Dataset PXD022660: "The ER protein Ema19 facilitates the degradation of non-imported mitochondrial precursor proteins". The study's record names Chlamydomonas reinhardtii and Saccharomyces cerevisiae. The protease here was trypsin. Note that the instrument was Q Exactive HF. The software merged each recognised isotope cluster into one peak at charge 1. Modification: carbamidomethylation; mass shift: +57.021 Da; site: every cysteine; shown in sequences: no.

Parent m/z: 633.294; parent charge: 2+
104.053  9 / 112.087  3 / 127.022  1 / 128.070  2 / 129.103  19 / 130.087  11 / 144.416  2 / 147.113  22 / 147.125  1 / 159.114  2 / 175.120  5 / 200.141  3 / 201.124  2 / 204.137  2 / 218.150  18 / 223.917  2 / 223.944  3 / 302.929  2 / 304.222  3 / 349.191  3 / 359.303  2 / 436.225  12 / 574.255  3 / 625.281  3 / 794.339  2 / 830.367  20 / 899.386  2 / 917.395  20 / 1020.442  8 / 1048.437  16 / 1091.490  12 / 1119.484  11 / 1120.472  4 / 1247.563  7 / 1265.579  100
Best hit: VSRENEDSMAK
Confidence: 0.99
Also possible: -
Calculated monoisotopic mass: 1264.5718 Da; From protein: Eukaryotic translation initiation factor 3 subunit C (NIP1, P32497); Location: 205-215; Species: Saccharomyces cerevisiae; Residues the ladder does not order: V1-E4, N5-D7
Ion assignments: 104.053 is immonium M; 112.087 is immonium R-NH3; 129.103 is y1-H2O; 130.087 is y1-NH3; 147.113 is y1; 159.114 is a2; 200.141 is y2-H2O; 201.124 is y2-NH3; 218.150 is y2; 349.191 is y3; 436.225 is y4; 794.339 is y7; 830.367 is b7; 899.386 is b8-H2O; 917.395 is b8; 1020.442 is a9; 1048.437 is b9; 1119.484 is b10; 1265.579 is parent